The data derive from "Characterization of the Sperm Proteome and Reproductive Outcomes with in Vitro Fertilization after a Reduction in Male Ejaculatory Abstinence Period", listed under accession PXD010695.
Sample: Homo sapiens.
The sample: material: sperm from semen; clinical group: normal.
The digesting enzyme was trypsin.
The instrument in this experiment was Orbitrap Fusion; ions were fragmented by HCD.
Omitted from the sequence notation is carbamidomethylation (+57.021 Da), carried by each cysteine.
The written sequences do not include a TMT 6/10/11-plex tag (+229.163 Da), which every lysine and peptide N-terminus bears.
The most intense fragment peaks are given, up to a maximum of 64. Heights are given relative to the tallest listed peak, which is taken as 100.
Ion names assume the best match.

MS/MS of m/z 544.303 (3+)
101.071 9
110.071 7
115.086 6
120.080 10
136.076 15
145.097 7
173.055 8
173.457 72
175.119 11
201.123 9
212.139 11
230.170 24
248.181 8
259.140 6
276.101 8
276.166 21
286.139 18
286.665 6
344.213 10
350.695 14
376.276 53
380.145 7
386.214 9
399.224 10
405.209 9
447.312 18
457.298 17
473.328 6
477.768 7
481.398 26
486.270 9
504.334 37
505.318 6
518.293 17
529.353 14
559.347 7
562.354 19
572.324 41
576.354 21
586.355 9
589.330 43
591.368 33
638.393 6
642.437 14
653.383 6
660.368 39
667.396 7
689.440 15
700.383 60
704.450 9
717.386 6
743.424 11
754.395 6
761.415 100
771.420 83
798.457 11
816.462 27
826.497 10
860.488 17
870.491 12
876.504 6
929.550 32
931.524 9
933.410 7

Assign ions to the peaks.
y1 +R 175.119; y2 +T 276.166; y3 +E 405.209; y4 +L 518.293; y5 +A 589.330; y6 +A 660.368; y7 +T 761.415; y8 +V 860.488; y9 +A 931.524; b1 +N 344.213; b2 +I 457.298; b3 +D 572.324; b4 +Q 700.383; b5 +A 771.420; b6 +V 870.491; y2-NH3 259.140; b5-NH3 754.395; a5 743.424; internal VT 201.123; imm Q 101.071; tag ion 230.170

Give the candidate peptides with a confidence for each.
{"NIDQAVTAALETR": "very high"}